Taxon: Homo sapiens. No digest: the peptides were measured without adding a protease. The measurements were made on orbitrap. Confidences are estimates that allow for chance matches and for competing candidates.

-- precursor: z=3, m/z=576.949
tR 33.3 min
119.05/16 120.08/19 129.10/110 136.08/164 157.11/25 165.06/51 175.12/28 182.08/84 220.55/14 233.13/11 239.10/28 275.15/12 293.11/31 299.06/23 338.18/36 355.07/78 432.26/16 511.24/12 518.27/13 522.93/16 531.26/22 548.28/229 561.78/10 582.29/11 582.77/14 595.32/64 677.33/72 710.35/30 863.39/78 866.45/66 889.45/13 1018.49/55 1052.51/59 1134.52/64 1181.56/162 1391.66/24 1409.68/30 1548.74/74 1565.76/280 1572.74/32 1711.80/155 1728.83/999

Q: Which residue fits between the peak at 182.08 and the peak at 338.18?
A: Here the gap is 156.10, a match for arginine (R) with its residue mass of 156.10.

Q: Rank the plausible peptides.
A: RYLDEADRDKERY (near certain, 99%)

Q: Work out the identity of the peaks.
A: 136.08 is Y immonium, 182.08 is y_1, 338.18 is y_2, 531.26 is b_4-NH3, 548.28 is b_4, 582.29 is y_9-H2O^2, 582.77 is y_9-NH3^2, 595.32 is y_4, 677.33 is b_5, 710.35 is y_5, 863.39 is b_7, 866.45 is y_6, 1052.51 is y_8, 1134.52 is b_9, 1181.56 is y_9, 1391.66 is b_11, 1409.68 is y_11, 1572.74 is y_12, 1728.83 is p